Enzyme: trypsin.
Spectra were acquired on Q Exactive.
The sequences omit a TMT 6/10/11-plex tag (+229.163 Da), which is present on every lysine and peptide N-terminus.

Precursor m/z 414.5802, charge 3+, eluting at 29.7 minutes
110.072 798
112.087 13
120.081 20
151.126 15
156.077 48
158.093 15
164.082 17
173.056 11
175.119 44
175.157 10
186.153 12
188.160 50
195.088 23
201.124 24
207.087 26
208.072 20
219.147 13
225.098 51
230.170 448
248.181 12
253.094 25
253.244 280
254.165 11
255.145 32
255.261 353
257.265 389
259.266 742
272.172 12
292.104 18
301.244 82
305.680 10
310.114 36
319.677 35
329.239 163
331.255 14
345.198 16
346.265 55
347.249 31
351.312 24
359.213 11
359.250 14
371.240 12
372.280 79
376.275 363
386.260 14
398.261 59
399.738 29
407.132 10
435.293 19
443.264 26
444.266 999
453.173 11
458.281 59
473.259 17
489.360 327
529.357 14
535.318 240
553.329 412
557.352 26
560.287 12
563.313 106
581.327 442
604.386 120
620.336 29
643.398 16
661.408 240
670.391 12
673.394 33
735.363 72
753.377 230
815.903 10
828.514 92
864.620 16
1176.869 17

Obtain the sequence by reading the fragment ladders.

The neutral mass is 1240.719 Da for the 3+ precursor at m/z 414.5802.

Start at 19.018 (water plus a proton) and follow the y series from the C-terminus:
y1 376.275: +357.257 = K(+229.16)
y2 489.360: +113.085 = L/I
y3 604.386: +115.026 = D
y4 661.408: +57.022 = G
Gap between the last y ion and the whole peptide (MH+): 580.32 = an open gap

Take a proton (1.007) as the start and read the b series from the N-terminus:
b1 329.239: +328.232 = V with the terminal +229.16
b2 444.266: +115.027 = a mass that would fit D
b3 581.327: +137.061 = H
b5 753.377: +172.050 = perhaps D + G (order unknown)
Gap between the last b ion and the whole peptide (MH+, less water): 470.34 = perhaps K(+229.16) + L/I (order unknown)

Partial sequence: V[gap 115.027]HGDLK. L = Leu or Ile.

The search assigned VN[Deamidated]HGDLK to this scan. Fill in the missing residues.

115.027 = N[Deamidated] (calculated 115.027)
Its calculated mass is 1240.718 Da, and the precursor gives 1240.719.

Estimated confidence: 99%
Fragment ions: b2 at 444.27, imm H at 110.07, intact tag at 230.17, b3 at 581.33, a3 at 553.33, y1 at 376.28, y2 at 489.36, y4 at 661.41, b5 at 753.38, b1 at 329.24, y3 at 604.39, b3-H2O at 563.31, a1 at 301.24, b5-H2O at 735.36, internal N[Deamidated]H-CO at 225.10, internal N[Deamidated]HG at 310.11, b4(2+) at 319.68, y5(2+) at 399.74, b4-H2O at 620.34, internal N[Deamidated]H at 253.09, internal HG at 195.09, y4-H2O at 643.40, y1-NH3 at 359.25, internal GD at 173.06